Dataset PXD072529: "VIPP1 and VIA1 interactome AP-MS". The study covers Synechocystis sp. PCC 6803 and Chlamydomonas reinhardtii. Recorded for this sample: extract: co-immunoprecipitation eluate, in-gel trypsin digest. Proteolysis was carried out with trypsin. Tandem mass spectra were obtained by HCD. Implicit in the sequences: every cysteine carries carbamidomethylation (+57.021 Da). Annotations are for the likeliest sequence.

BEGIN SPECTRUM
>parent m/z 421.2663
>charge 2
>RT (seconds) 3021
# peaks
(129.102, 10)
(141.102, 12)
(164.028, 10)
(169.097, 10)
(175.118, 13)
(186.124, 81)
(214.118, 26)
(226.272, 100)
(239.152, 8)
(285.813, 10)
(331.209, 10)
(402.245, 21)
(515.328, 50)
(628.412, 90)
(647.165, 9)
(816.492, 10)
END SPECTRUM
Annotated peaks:
y1: 175.118
a2: 186.124
b2: 214.118
y3: 331.209
y4: 402.245
y5: 515.328
y6: 628.412
Peptide: NVILAGVR, secure
PTMs: none
Matched intensity: 62%
Bonds covered: 5 of 7
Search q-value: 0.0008
Protein's organism: Chlamydomonas reinhardtii